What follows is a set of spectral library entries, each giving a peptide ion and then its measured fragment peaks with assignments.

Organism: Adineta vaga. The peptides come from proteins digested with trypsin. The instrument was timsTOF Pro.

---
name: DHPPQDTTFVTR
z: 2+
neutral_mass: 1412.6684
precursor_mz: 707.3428
productMz: [236.065, 253.092, 332.139, 350.147, 516.242, 615.309, 623.357, 698.334, 698.836, 699.333, 724.398, 839.426, 886.450, 901.402, 967.485, 983.509, 1016.440, 1064.539, 1157.574, 1161.592, 1238.566, 1280.635, 1298.653, 1378.636, 1413.610, 1413.675, 2120.118, 2902.472, 2904.979, 5000.000]
rel_int: [2, 7, 1, 3, 2, 1, 1, 2, 4, 5, 3, 2, 2, 1, 2, 4, 1, 19, 3, 96, 1, 1, 5, 3, 3, 100, 2, 39, 27, 8]
annotation: [null, "b2", "b3-H2O", "b3", null, null, "y5", "precursor-H2O²⁺", "precursor-NH3²⁺", "precursor-NH3²⁺ isotope", "y6", "y7", null, null, "y8", null, null, "y9", null, "y10", null, "y11-H2O", "y11", null, null, "precursor", null, null, null, null]
Reliability: 0.99

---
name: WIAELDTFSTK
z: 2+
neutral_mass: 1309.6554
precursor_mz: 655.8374
productMz: [254.148, 270.112, 272.157, 272.167, 272.175, 282.140, 303.178, 326.187, 335.195, 343.198, 354.181, 396.226, 408.224, 414.203, 448.276, 500.253, 555.293, 569.273, 576.801, 583.309, 603.321, 635.322, 646.372, 649.349, 650.322, 670.319, 677.312, 679.312, 698.334, 700.377, 731.388, 748.401, 784.361, 795.382, 811.418, 814.478, 833.490, 850.408, 861.483, 863.438, 892.392, 895.483, 897.447, 908.418, 937.497, 940.467, 947.468, 947.571, 960.495, 968.484, 974.566, 993.482, 1011.499, 1039.523, 1071.523, 1088.551, 1107.618, 1124.589, 1291.742, 1309.756, 1310.674, 1311.607, 1966.937, 3272.876]
rel_int: [13, 5, 3, 6, 18, 7, 4, 6, 9, 13, 4, 3, 8, 5, 4, 5, 14, 3, 3, 7, 5, 7, 4, 3, 6, 8, 4, 5, 10, 11, 6, 8, 31, 4, 14, 7, 3, 5, 12, 4, 4, 6, 27, 3, 7, 15, 19, 4, 27, 36, 9, 4, 47, 36, 7, 4, 4, 9, 9, 100, 8, 7, 4, 45]
annotation: [null, null, null, null, "a2", null, null, null, "y3", null, null, null, null, null, null, "b4", null, null, null, "y5", null, null, null, null, null, null, null, null, "y6", null, null, null, null, null, "y7", null, null, null, null, null, null, null, null, null, null, "y8", null, null, null, null, null, "y9-H2O", "y9", null, null, null, null, "y10", null, null, "precursor", null, null, null]
Reliability: 0.99

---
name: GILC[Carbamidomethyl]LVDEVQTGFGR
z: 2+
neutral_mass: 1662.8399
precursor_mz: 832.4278
productMz: [232.141, 246.128, 274.122, 284.197, 301.223, 331.142, 353.219, 373.190, 379.208, 387.208, 416.233, 436.231, 444.229, 452.286, 466.303, 486.273, 488.218, 498.277, 515.301, 529.316, 537.278, 543.297, 557.312, 560.212, 611.358, 628.386, 648.306, 656.380, 665.336, 716.327, 730.344, 738.400, 764.405, 771.407, 787.371, 801.380, 872.455, 875.430, 893.446, 900.445, 990.463, 999.515, 1008.474, 1017.594, 1089.524, 1104.634, 1107.496, 1107.542, 1127.579, 1220.625, 1380.656, 1475.724, 1493.743, 1627.814, 1645.835, 1663.846, 1737.868, 2051.067, 2236.149, 2242.130, 2260.189, 2266.186, 4833.300, 5000.000]
rel_int: [5, 5, 9, 10, 4, 5, 11, 4, 6, 9, 7, 20, 30, 5, 7, 7, 4, 4, 4, 16, 31, 11, 32, 4, 4, 13, 4, 27, 55, 4, 4, 4, 40, 7, 4, 4, 4, 4, 30, 11, 6, 6, 100, 6, 4, 6, 4, 72, 5, 31, 41, 6, 29, 4, 10, 34, 5, 5, 6, 6, 19, 7, 8, 33]
annotation: ["y2", "internal LC[Carbamidomethyl]-CO", "internal LC[Carbamidomethyl]", "b3", null, null, null, "internal C[Carbamidomethyl]LV", "y3", "internal ILC[Carbamidomethyl]", "a4", "y4", "b4", null, null, "internal LC[Carbamidomethyl]LV", "internal C[Carbamidomethyl]LVD", null, null, "a5", "y5", null, "b5", null, null, "a6", "y6-NH3", "b6", "y6", null, null, null, "y7", "b7", null, null, "a8", "y8-H2O", "y8", "b8", "y9-H2O", "b9", "y9", null, "y10-H2O", null, null, "y10", "b10", "y11", "y12", "y13-H2O", "y13", null, null, "precursor", null, null, null, null, null, null, null, null]
Reliability: 0.99

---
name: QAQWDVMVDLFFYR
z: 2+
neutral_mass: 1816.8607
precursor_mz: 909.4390
productMz: [298.118, 310.152, 311.135, 328.162, 412.219, 413.149, 430.171, 468.242, 469.220, 485.253, 487.251, 496.232, 497.217, 512.215, 512.239, 514.242, 515.222, 529.243, 532.222, 583.259, 595.218, 600.273, 611.257, 612.243, 615.294, 629.269, 630.319, 632.319, 642.259, 683.319, 694.276, 710.326, 711.312, 725.348, 728.335, 744.360, 745.402, 810.892, 841.348, 859.374, 860.431, 912.390, 941.427, 946.480, 958.453, 959.497, 1090.538, 1105.544, 1189.608, 1190.611, 1304.636, 1490.700, 1490.718, 1600.765, 1605.816, 1618.778, 1782.837, 1799.857, 1817.869, 1817.950, 2384.200, 2726.433, 2729.906, 5000.000]
rel_int: [5, 5, 11, 14, 3, 3, 8, 3, 10, 9, 3, 3, 12, 8, 3, 8, 3, 10, 3, 5, 6, 6, 9, 32, 3, 17, 3, 16, 5, 4, 4, 3, 22, 4, 11, 5, 21, 5, 12, 6, 44, 5, 7, 3, 5, 33, 58, 3, 7, 15, 21, 6, 14, 19, 3, 18, 13, 100, 53, 11, 6, 8, 4, 15]
annotation: [null, "b3-H2O", "b3-NH3", "b3", null, null, "internal QWD", null, null, "y3", null, "b4-H2O", "b4-NH3", null, null, "b4", null, "internal QWDV", "internal WDVM", null, null, null, "b5-H2O", "b5-NH3", "y4-NH3", "b5", null, "y4", null, null, null, "b6-H2O", "b6-NH3", null, "b6", null, "y5", null, null, "b7", "y6", null, "b8-NH3", null, "b8", "y7", "y8", null, "y9", null, "y10", null, "y11", "y12-H2O", null, "y12", null, null, "precursor", null, null, null, null, null]
Reliability: 0.99

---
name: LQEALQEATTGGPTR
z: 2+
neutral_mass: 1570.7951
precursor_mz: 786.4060
productMz: [225.124, 242.151, 258.109, 329.145, 371.193, 373.218, 397.210, 413.218, 414.240, 424.223, 425.201, 430.240, 442.231, 466.263, 470.231, 487.266, 527.319, 537.299, 553.263, 555.317, 565.789, 570.275, 572.337, 588.312, 642.317, 655.368, 656.828, 665.830, 666.348, 670.330, 682.306, 683.372, 689.358, 731.361, 742.394, 760.395, 768.888, 769.390, 777.399, 779.359, 779.874, 788.386, 794.402, 812.419, 871.425, 883.449, 889.440, 999.475, 1017.497, 1018.478, 1050.535, 1130.584, 1201.619, 1294.638, 1330.657, 1422.688, 1440.710, 1458.728, 1507.727, 1554.784, 1571.802, 1574.683, 3933.029, 5000.000]
rel_int: [2, 10, 4, 8, 24, 4, 3, 2, 5, 3, 7, 11, 35, 3, 4, 22, 12, 5, 5, 19, 3, 3, 3, 25, 4, 5, 3, 7, 5, 4, 4, 13, 40, 3, 3, 40, 5, 10, 4, 6, 3, 40, 2, 12, 6, 9, 44, 8, 60, 3, 3, 27, 19, 3, 37, 4, 15, 7, 2, 25, 100, 3, 22, 8]
annotation: ["b2-NH3", "b2", "internal QE", "internal QEA", "b3", "y3", null, "y4-NH3", null, "b4-H2O", "b4-NH3", "y4", "b4", null, "y5-NH3", "y5", "a5", "b5-H2O", null, "b5", "y11²⁺", null, null, "y6", null, null, "y13-H2O²⁺", "y13²⁺", "b6-NH3", null, null, "b6", "y7", null, "y8-H2O", "y8", null, null, "precursor-H2O²⁺", null, null, null, "b7-H2O", "b7", "y9-H2O", "b8", "y9", "y10-H2O", "y10", null, null, "y11", "y12", null, "y13", null, "y14-H2O", "y14", null, null, "precursor", null, null, null]
Reliability: 0.99